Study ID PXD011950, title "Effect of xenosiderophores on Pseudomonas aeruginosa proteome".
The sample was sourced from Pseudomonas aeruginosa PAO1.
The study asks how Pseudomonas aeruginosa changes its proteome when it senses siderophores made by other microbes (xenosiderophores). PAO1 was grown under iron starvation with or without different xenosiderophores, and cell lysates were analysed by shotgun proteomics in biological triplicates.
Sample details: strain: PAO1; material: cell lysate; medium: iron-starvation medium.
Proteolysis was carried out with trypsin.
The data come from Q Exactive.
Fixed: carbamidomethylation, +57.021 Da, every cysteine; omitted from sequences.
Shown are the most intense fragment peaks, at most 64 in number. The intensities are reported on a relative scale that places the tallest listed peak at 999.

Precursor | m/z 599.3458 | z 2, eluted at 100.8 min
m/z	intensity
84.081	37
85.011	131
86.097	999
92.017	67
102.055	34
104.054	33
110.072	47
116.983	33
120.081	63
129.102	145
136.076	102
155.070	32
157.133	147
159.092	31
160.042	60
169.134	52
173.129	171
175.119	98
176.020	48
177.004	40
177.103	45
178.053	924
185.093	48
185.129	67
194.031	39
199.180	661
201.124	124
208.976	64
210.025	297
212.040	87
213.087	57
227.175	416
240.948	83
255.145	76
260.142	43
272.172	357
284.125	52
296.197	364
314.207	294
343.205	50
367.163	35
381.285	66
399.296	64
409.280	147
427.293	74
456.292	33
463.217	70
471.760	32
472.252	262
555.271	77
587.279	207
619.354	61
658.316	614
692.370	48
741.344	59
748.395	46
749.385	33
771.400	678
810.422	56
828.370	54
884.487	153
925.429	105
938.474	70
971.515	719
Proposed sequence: LLSIIADAEPR
Conf.: very high
PTMs: none; Molecular formula: C53H92N14O17; Mass error: +0.5 ppm; Intensity explained: 65%; Backbone bonds with an ion: 8 of 10; From protein: PvdL (pvdL, Q9I157); Neutral mass: 1196.677 Da; Residues whose order the peaks leave open: A8-E9
Fragment matches: 86.097 immonium L/I, 971.515 y9, 771.400 y7, 199.180 a2, 658.316 y6, 227.175 b2, 296.197 b3-H2O, 272.172 y2, 314.207 b3, 472.252 y4, 587.279 y5, 173.129 internal-LS-CO, 884.487 y8, 409.280 b4-H2O, 157.133 internal-IA-CO, 201.124 internal-LS, 175.119 y1, 255.145 y2-NH3, 427.293 b4, 185.129 internal-IA, 399.296 a4, 102.055 immonium E